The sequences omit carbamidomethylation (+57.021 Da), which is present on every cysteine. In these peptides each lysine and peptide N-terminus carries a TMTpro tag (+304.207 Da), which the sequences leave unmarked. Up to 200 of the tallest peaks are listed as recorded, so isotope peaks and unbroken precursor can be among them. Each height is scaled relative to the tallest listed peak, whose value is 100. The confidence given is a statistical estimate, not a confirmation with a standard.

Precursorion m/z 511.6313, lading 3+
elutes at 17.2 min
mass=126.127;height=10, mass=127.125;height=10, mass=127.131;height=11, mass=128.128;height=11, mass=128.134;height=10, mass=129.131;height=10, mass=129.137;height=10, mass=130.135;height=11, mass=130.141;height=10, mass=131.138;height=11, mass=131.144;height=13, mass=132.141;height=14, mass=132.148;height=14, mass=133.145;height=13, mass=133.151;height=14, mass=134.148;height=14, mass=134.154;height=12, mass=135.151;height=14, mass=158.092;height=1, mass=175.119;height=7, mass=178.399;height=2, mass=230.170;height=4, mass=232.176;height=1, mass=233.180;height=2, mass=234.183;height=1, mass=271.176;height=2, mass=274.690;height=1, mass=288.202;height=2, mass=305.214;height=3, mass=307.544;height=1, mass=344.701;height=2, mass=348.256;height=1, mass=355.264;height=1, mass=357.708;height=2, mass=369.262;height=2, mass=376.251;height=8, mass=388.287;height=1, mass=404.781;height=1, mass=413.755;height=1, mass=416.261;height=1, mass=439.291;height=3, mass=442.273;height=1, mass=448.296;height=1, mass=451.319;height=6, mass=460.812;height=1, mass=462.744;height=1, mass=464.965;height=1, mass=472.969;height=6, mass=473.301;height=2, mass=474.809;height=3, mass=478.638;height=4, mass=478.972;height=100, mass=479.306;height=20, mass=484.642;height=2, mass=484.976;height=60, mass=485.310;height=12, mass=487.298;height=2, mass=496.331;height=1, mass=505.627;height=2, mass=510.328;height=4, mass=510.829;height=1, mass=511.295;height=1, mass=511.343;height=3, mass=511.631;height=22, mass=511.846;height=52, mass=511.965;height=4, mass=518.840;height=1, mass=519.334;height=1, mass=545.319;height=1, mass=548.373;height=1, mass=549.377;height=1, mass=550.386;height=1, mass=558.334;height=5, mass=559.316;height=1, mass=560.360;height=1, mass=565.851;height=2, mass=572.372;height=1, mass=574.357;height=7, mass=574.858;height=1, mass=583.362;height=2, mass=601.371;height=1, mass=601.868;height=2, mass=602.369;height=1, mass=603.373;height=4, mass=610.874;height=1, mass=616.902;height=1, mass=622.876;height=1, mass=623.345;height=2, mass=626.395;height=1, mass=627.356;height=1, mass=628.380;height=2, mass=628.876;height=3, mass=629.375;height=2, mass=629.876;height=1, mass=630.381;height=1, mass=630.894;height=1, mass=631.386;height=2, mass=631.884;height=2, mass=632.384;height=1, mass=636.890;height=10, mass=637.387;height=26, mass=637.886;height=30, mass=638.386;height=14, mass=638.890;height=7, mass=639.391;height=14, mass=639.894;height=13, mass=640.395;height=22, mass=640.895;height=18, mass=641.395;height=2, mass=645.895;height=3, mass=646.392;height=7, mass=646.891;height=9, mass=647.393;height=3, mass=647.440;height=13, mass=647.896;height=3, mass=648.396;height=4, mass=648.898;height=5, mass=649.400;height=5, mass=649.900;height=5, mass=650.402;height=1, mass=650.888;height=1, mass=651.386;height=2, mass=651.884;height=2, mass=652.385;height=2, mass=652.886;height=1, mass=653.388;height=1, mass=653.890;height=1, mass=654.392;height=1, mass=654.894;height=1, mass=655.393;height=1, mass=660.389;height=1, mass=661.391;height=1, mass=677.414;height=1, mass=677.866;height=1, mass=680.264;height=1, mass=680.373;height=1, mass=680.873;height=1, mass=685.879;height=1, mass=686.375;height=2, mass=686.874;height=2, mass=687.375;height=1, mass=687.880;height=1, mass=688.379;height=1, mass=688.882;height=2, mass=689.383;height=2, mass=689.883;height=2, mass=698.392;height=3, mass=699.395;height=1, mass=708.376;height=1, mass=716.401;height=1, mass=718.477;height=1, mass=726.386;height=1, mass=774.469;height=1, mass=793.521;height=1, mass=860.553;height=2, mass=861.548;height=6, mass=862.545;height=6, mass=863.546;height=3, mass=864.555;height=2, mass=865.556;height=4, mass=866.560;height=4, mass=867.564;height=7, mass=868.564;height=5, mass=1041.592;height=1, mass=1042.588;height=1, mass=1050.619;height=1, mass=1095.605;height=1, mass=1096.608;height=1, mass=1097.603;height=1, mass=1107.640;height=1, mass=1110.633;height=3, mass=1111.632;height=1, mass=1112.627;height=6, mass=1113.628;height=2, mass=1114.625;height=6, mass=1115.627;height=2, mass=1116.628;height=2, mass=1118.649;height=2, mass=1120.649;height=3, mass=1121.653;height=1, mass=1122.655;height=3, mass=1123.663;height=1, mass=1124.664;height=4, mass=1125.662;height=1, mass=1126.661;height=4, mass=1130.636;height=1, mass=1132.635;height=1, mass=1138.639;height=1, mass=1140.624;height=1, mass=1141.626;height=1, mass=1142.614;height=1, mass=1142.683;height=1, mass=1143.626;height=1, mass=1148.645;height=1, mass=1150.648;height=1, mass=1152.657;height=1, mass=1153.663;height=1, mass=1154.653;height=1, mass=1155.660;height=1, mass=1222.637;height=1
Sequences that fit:
1. KAS[+79.9663]AAQLR - very strong, 99%
Calculated mass: 1531.8733 Da
Cleavages seen: 7 of 7
Protein match: NEDD8-conjugating enzyme Ubc12 (UBE2M, P61081)
Organism: Homo sapiens
Neutral mass: 1531.872 Da
What each peak is: tag reporter (126.127) | tag reporter (127.125) | tag reporter (127.131) | tag reporter (128.128) | tag reporter (128.134) | tag reporter (129.131) | tag reporter (129.137) | tag reporter (130.135) | tag reporter (130.141) | tag reporter (131.138) | tag reporter (131.144) | tag reporter (132.141) | tag reporter (132.148) | tag reporter (133.145) | tag reporter (133.151) | tag reporter (134.148) | tag reporter (134.154) | tag reporter (135.151) | y1-NH3 (158.092) | y1 (175.119) | y2-NH3 (271.176) | y2 (288.202) | whole tag (305.214) | b1++ (369.262) | b2++ (404.781) | y3 (416.261) | b3-H3PO4++ (439.291) | b4-H3PO4++ (474.809) | precursor-H3PO4+++ (478.972) | precursor-H3PO4+++ isotope (479.306) | y4 (487.298) | precursor-H2O+++ (505.627) | precursor+++ (511.631) | precursor+++ isotope (511.965) | y5 (558.334) | b5++ (559.316) | b6-H3PO4++ (574.357) | b6-H3PO4++ isotope (574.858) | b6++ (623.345) | y6-H3PO4 (627.356) | b7-H3PO4++ (630.894) | y7-H3PO4 (698.392) | y7-H3PO4 isotope (699.395)

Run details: The origin of the sample is Homo sapiens. Recorded for this sample: extract: phosphopeptide enrichment (Fe-NTA). Proteins were subjected to digestion with trypsin. Acquisition: HCD on Orbitrap Fusion Lumos.